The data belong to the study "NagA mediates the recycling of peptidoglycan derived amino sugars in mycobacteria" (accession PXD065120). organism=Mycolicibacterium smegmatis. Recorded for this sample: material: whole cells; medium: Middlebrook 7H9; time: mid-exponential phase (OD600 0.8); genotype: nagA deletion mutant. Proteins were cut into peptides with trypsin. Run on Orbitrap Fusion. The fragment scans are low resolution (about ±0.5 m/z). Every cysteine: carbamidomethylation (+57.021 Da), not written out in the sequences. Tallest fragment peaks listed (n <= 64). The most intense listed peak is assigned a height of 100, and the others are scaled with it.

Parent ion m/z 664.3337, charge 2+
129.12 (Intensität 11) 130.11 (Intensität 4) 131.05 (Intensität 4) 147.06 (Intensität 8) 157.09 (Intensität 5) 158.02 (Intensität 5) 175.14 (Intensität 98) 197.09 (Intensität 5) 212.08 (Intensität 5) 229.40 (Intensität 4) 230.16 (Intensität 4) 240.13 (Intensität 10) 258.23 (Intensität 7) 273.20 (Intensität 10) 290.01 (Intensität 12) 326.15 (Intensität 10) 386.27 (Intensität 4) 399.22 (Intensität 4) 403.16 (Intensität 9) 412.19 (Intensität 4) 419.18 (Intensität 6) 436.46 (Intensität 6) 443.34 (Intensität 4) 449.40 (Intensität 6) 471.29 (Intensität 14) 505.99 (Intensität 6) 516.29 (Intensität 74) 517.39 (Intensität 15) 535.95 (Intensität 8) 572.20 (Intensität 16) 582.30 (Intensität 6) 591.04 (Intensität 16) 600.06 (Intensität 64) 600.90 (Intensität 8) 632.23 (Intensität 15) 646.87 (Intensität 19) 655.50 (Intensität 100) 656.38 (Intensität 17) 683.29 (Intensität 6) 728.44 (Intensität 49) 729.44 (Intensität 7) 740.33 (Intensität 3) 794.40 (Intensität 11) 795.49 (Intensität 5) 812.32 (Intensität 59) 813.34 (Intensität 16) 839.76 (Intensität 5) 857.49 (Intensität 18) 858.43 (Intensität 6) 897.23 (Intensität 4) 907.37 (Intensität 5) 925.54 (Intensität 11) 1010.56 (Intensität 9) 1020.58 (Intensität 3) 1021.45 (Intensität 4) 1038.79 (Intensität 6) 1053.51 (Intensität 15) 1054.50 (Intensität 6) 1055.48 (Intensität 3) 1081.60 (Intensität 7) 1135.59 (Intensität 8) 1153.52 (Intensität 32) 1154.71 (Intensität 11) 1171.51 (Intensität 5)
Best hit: EQGREPDLIDR, probability 99%
Modifications: none | Elemental formula: C54H90N18O21 | Intensity explained: 79% | Bond coverage: 8 of 10 | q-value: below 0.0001 | Taxon: Mycolicibacterium smegmatis | Precursor neutral mass: 1326.653 Da
Peaks accounted for: {"175.14": "y1+", "290.01": "y2+", "403.16": "y3+", "516.29": "y4+", "728.44": "y6+", "857.49": "y7+", "535.95": "y9++", "600.06": "y10++", "258.23": "b2+", "471.29": "b4+", "812.32": "b7+", "925.54": "b8+", "1153.52": "b10+", "157.09": "y1-H2O+", "158.02": "y1-NH3+", "273.20": "y2-NH3+", "386.27": "y3-NH3+", "1053.51": "y9-NH3+", "591.04": "y10-H2O++", "240.13": "b2-H2O+", "582.30": "b5-H2O+", "794.40": "b7-H2O+", "907.37": "b8-H2O+", "1020.58": "b9-H2O+", "1021.45": "b9-NH3+", "1135.59": "b10-H2O+", "230.16": "a2+", "443.34": "a4+", "1010.56": "a9+", "655.50": "prec-H2O++", "517.39": "y4+ isotope", "729.44": "y6+ isotope", "795.49": "b7-H2O+ isotope", "813.34": "b7+ isotope", "858.43": "y7+ isotope", "1054.50": "y9-NH3+ isotope", "1154.71": "b10+ isotope"}